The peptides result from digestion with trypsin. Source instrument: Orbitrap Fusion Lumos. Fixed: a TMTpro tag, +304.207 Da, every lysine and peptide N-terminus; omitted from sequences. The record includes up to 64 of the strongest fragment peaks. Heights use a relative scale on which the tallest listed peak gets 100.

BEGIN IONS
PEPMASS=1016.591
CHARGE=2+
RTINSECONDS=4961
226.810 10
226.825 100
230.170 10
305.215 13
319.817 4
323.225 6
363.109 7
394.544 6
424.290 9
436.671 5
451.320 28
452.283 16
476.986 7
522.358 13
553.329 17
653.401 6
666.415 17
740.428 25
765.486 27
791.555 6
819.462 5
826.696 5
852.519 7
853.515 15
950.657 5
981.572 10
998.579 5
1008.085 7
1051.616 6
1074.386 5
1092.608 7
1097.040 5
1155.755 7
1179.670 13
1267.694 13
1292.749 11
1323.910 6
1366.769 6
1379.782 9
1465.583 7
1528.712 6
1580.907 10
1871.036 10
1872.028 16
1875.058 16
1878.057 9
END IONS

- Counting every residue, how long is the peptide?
  Number of residues: 13.

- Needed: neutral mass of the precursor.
  2031.167 Da = 2 × (m/z − 1.00728).

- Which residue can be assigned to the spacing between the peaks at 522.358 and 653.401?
  The gap is 131.043, which matches methionine (M), residue mass 131.040.

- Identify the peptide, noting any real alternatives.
  FTLVSAQQLSMAK (confidence 0.99)

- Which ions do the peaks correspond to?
  451.320 is y1 | 522.358 is y2 | 653.401 is y3 | 740.428 is y4 | 853.515 is y5 | 981.572 is y6 | 1267.694 is y9 | 1366.769 is y10 | 1580.907 is y12 | 452.283 is b1 | 553.329 is b2 | 666.415 is b3 | 765.486 is b4 | 852.519 is b5 | 1051.616 is b7 | 1179.670 is b8 | 1292.749 is b9 | 1379.782 is b10 | 1092.608 is y7-NH3 | 424.290 is a1 | 1008.085 is precursor-NH3^2 | 305.215 is tag ion

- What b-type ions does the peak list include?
  b1, b2, b3, b4, b5, b7, b8, b9 and b10.

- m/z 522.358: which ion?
  The peak at m/z 522.358 comes from y2, that is, the last 2 residues (AK), charge 1+.